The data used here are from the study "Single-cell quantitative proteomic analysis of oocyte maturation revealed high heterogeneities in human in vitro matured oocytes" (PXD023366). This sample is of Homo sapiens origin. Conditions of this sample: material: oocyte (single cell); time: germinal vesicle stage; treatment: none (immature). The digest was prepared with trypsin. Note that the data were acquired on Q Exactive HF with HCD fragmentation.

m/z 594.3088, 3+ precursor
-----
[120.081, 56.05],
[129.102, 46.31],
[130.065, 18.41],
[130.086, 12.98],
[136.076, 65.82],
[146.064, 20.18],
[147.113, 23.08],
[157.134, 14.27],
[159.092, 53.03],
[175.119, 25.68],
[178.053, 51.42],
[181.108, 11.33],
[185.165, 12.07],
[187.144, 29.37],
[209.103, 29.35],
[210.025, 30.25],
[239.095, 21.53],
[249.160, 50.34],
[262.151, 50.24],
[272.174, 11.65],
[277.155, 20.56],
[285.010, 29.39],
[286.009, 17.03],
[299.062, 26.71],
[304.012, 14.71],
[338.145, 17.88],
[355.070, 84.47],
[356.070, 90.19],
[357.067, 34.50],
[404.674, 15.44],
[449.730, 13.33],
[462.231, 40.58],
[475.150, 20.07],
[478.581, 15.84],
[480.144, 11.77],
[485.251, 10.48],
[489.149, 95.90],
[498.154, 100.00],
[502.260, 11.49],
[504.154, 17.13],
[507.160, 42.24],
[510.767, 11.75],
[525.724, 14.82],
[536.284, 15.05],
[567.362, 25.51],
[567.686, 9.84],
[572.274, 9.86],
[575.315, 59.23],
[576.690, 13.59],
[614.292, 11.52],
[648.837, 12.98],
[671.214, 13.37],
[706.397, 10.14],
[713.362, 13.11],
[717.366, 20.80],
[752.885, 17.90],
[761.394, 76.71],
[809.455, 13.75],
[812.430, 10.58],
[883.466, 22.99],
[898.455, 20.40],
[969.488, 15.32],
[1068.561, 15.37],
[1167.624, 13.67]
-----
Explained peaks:
Imm-Y: 136.076
Imm-W: 159.092
y(1)+: 175.119
a(2)+: 249.160
y(2)+: 262.151
b(2)+: 277.155
internal AHE: 338.145
y(7)++: 449.730
y(4)+: 462.231
y(12)+++: 478.581
b(4)+: 485.251
y(13)+++: 502.260
b(9)++: 510.767
y(5)+: 575.315
b(5)+: 614.292
y(11)++: 648.837
b(6)+: 713.362
y(12)++: 717.366
y(13)++: 752.885
y(6)+: 761.394
b(7)+: 812.430
b(8)+: 883.466
y(7)+: 898.455
y(8)+: 969.488
y(9)+: 1068.561
y(10)+: 1167.624
Likeliest peptide: LYAHEVVAHWIAESR
Certainty: 99%
Elemental formula: C82H121N23O22
Backbone bonds with an ion: 12 of 14
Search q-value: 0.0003
Protein match: Acyl-CoA dehydrogenase family member 11 (ACAD11, Q709F0)
Protein positions: 664-678
Species: Homo sapiens
Measured neutral mass: 1779.905 Da
Stretches of unproven order: L1-Y2, A12-E13